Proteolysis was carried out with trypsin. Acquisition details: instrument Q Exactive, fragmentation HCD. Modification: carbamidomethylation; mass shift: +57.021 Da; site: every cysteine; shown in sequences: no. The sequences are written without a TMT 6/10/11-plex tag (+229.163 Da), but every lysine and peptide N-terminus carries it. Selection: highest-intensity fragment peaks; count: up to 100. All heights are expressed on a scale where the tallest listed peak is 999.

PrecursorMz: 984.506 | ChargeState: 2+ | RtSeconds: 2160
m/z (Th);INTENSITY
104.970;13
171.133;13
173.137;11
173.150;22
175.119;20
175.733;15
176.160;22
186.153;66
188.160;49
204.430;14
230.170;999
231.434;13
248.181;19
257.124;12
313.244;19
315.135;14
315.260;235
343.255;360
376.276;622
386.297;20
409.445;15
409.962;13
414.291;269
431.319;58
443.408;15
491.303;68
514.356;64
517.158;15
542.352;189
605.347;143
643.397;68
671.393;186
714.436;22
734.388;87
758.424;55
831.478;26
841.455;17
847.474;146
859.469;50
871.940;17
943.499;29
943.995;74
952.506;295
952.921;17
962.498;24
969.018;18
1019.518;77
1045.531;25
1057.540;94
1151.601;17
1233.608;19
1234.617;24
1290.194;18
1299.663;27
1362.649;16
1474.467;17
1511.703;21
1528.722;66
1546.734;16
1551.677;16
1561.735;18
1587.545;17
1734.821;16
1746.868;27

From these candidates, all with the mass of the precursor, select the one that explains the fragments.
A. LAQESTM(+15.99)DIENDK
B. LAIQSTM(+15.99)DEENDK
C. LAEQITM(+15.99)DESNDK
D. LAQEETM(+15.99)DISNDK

A - LAQESTM(+15.99)DIENDK.

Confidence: confident, 99%
Fragment assignments: 376.276 [y1]; 491.303 [y2]; 605.347 [y3]; 734.388 [y4]; 847.474 [y5]; 962.498 [y6]; 343.255 [b1]; 414.291 [b2]; 542.352 [b3]; 671.393 [b4]; 758.424 [b5]; 859.469 [b6]; 1234.617 [b9]; 1045.531 [y7-CH4SO]; 841.455 [b6-H2O]; 1057.540 [b8-CH4SO]; 1299.663 [b10-CH4SO]; 315.260 [a1]; 386.297 [a2]; 514.356 [a3]; 643.397 [a4]; 831.478 [a6]; 952.506 [precursor-CH4SO^2]; 230.170 [whole tag]